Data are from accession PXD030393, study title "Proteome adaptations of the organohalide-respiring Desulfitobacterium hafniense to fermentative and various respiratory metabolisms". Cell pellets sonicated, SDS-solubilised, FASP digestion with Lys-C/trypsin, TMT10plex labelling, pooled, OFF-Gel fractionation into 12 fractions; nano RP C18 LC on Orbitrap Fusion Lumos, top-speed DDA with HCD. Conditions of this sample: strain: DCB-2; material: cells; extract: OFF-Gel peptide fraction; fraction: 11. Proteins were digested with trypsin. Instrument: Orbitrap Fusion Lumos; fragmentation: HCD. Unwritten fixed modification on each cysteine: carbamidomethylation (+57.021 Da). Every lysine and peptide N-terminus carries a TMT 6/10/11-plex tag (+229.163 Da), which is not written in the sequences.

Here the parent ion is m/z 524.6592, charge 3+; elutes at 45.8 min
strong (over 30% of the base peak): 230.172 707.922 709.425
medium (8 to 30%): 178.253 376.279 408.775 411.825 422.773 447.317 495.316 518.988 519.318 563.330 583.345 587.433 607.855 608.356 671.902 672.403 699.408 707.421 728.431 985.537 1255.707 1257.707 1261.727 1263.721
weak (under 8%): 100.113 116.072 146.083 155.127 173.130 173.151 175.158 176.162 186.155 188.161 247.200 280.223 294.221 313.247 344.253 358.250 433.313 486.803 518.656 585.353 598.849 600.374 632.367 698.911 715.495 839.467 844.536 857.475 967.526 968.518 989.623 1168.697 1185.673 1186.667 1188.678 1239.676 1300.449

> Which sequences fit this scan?
- KQEQH[Oxidation]AK 0.90

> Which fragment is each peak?
376.28 -> y1, 447.32 -> y2, 600.37 -> y3, 728.43 -> y4, 857.48 -> y5, 985.54 -> y6, 587.43 -> b1, 294.22 -> b1++, 715.50 -> b2, 358.25 -> b2++, 844.54 -> b3, 422.77 -> b3++, 486.80 -> b4++, 563.33 -> b5++, 598.85 -> b6++, 583.35 -> y3-NH3, 839.47 -> y5-H2O, 967.53 -> y6-H2O, 968.52 -> y6-NH3, 518.66 -> precursor-H2O+++, 518.99 -> precursor-NH3+++, 230.17 -> tag ion, 519.32 -> precursor-NH3+++ 13C

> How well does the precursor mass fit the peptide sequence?
Referenced to the computed m/z of 524.6539, the error is +10.0 ppm.

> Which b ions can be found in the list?
b1, b2, b3, b4, b5 and b6.

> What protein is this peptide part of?
Trigger factor 1 (tig1, Q24SJ8), residues 145 to 151.

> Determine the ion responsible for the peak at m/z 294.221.
That peak, m/z 294.221, is b1++: the first residue (K), charge 2+.